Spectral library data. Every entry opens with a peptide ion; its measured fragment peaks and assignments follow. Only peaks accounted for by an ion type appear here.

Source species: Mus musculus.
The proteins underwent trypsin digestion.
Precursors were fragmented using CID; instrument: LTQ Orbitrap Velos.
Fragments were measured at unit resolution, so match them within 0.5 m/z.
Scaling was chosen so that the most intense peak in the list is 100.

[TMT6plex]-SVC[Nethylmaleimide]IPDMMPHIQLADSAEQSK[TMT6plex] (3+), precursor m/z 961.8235
720.4	41	y4
733.5	88	b10^2+
757.3	35	b4
789.8	32	b11^2+
791.5	37	y5
826.9	58	y13^2+
878.5	64	y6
910.7	88	b13^2+
946.2	42	b14^2+
969.5	47	b6
993.4	46	y7
994.5	25	y7 isotope
1064.5	100	y8
1065.5	30	y8 isotope
1083.0	31	b17^2+
1100.5	28	b7
1101.6	22	b7 isotope
1177.7	30	y9
1178.5	24	y9 isotope
1231.6	84	b8
1232.5	81	b8 isotope
1288.7	45	y10-NH3
1305.7	50	y10
1306.5	32	y10 isotope
Confidence: confident

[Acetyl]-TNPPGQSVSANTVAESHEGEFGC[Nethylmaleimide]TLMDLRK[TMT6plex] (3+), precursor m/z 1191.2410
645.5	3	y3
862.5	3	y12^2+
927.1	3	y13^2+
1039.1	6	y15^2+
1099.7	9	y28-H2O^3+
1103.7	4	y16^2+
1105.6	100	y7
1106.5	33	y7 isotope
1139.1	10	y17^2+
1143.6	17	y29^3+
1296.1	4	y20^2+
1331.7	3	y21^2+
1375.2	8	y22^2+
1468.3	12	y24^2+
1609.3	12	y27^2+
Confidence: confident

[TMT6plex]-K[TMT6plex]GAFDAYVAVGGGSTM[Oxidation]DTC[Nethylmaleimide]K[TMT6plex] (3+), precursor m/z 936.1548
376.3	13	y1
489.4	27	b5^2+
606.5	33	b7^2+
655.9	46	b8^2+
664.0	12	y10^2+
691.6	100	b9^2+
705.4	14	y3
713.3	11	y11^2+
741.0	91	b10^2+
769.6	43	b11^2+
798.0	34	b12^2+
820.4	13	y4
826.6	31	b13^2+
967.4	10	y5
994.2	12	b16^2+
1051.6	12	b17^2+
1068.4	11	y6
1155.6	11	y7
1212.5	16	y8
1269.6	19	y9
1310.6	9	b8
1326.5	44	y10
1327.6	18	y10 isotope
1381.8	12	b9
Confidence: confident

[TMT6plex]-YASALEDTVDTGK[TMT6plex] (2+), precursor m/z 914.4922
376.2	15	y1
393.2	24	b1
433.3	18	y2
464.2	23	b2
534.4	86	y3
535.4	16	y3 isotope
551.3	26	b3
622.4	23	b4
649.4	29	y4
735.4	35	b5
748.4	40	y5
749.4	20	y5 isotope
849.5	86	y6
864.4	26	b6
865.2	16	b6 isotope
905.6	50	precursor-H2O^2+
964.6	41	y7
979.4	100	b7
980.5	19	b7 isotope
1080.6	17	b8
1093.6	52	y8
1094.5	14	y8 isotope
1161.6	19	b9-H2O
1179.6	17	b9
1206.6	30	y9
1277.5	19	y10 or b10-NH3
1294.6	88	b10
1295.7	30	b10 isotope
1364.7	32	y11
1435.6	23	y12
Confidence: confident